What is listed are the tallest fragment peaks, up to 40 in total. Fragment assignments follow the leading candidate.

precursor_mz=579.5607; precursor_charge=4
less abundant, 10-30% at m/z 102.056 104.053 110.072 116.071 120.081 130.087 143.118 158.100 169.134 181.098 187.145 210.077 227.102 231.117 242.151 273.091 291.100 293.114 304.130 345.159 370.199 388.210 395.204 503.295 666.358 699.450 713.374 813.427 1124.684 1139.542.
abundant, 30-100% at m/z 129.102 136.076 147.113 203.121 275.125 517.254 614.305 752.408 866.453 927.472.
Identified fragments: 147.11 is y1; 275.13 is b2; 388.21 is b3; 517.25 is b4; 614.31 is b5; 713.37 is b6; 129.10 is y1-18; 130.09 is y1-17; 370.20 is b3-18; 227.10 is internal EP; 293.11 is internal YE; 102.06 is Imm-E; 104.05 is Imm-M; 110.07 is Imm-H; 136.08 is Imm-Y
Top candidate: HHIEPVVTISHYEM(+15.99)PLGLVK, probable
Chemical formula: C106H167N27O29S
Matched intensity: 45%
Species: Bacillus subtilis
Measured neutral mass: 2314.214 Da
Order not shown by the fragments: V7-V19

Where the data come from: Origin (species): Bacillus subtilis subsp. subtilis str. 168. Experimental condition: strain: 168. Protease: trypsin. Mass spectrometer used: Q Exactive.